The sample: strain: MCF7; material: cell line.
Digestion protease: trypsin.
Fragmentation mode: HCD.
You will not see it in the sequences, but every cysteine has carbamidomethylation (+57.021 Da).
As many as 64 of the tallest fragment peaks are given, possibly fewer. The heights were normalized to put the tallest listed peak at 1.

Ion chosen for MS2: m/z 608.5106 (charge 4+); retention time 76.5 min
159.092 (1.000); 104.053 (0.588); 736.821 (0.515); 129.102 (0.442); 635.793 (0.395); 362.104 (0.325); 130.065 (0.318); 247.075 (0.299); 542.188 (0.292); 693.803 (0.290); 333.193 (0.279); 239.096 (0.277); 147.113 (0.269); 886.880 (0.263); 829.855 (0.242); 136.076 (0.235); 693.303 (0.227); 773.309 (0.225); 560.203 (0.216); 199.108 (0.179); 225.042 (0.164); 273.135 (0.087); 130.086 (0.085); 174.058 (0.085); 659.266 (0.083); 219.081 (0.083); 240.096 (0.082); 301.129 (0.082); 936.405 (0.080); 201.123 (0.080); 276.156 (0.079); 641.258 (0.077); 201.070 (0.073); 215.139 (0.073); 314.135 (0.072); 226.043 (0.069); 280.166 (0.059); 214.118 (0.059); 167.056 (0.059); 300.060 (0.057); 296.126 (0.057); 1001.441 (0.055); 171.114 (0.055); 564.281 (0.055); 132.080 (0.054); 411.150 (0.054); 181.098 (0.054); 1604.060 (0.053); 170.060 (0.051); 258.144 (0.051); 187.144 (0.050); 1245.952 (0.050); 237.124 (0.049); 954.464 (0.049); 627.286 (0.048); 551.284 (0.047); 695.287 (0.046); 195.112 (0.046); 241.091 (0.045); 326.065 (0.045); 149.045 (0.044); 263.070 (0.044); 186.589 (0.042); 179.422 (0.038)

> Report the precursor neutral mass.
That works out to 2430.013 Da: (m/z − 1.00728) × 4.

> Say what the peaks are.
104.053  immonium M
129.102  y1-H2O
130.086  y1-NH3
136.076  immonium Y
147.113  y1
159.092  immonium W
171.114  int(PT-CO)
181.098  int(PT-H2O)
199.108  int(PT)
201.123  int(TV)
214.118  int(VN)
219.081  a2
247.075  b2
258.144  y2-H2O
273.135  int(NW-CO)
276.156  y2
296.126  int(DPT-H2O)
301.129  int(NW)
314.135  int(DPT)
362.104  b3
542.188  b5-H2O
560.203  b5
564.281  y4
627.286  y9-NH3^2
635.793  y9^2
641.258  b6-H2O
659.266  b6
693.303  y10^2
693.803  y10^2+i
736.821  y11^2
773.309  b7
829.855  y12^2
886.880  y13^2
936.405  y14^2

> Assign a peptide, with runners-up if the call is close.
MDDPTVNWSN(deam)ERYEECKEK [99%]

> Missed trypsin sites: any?
2, located after R12 and K17.

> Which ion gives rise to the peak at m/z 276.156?
mz=276.156; ion=y2; description=the last 2 residues (EK), charge 1+

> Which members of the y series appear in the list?
y1, y2, y4, y9, y10, y11, y12, y13 and y14.